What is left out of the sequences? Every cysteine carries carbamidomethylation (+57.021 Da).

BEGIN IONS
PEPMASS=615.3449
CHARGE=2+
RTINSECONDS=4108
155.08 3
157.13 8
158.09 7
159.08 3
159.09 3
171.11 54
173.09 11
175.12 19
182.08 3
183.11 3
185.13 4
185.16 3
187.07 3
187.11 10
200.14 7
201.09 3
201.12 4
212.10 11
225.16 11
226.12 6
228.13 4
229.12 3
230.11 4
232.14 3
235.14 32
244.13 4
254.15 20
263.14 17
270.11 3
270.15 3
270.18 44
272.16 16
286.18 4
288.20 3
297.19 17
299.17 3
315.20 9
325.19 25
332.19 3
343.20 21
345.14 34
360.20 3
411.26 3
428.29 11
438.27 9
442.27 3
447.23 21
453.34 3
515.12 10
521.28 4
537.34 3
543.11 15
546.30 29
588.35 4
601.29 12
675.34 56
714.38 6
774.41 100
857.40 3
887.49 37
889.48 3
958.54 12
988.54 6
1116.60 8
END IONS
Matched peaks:
* 175.12 = y1
* 232.14 = y2
* 360.20 = y3
* 447.23 = y4
* 546.30 = y5
* 675.34 = y6
* 774.41 = y7
* 887.49 = y8
* 958.54 = y9
* 1116.60 = y11
* 171.11 = b2
* 272.16 = b3
* 343.20 = b4
* 158.09 = y1-17
* 521.28 = y10-18^2+
* 254.15 = b3-18
* 325.19 = b4-18
* 438.27 = b5-18
* 537.34 = b6-18
* 315.20 = a4
* 155.08 = int(TA-18)
* 157.13 = int(AI-28)
* 159.08 = int(GT)
* 173.09 = int(TA)
* 185.13 = int(AI)
* 187.11 = int(VS)
* 201.12 = int(VE-28)
* 212.10 = int(GTA-18)
* 229.12 = int(VE)
* 230.11 = int(GTA)
* 286.18 = int(TAI)
ID: LGTAIVEVSQGR
Confidence: 99%
Molecular formula: C52H92N16O18 | Monoisotopic mass: 1228.6776 Da | Precursor error: -1.9 ppm | Intensity explained: 65% | Backbone bonds with an ion: 11 of 11 | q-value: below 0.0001 | Protein: MOSC domain protein (SPOA0169, Q5LL58) | Organism: Ruegeria pomeroyi

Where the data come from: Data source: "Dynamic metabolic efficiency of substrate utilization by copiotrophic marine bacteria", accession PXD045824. The study covers Alteromonas macleodii and Ruegeria pomeroyi DSS-3. Sample conditions: strain: DSS-3; material: cells; medium: acetate. Protein digestion was performed with trypsin. Data were collected on Orbitrap Fusion.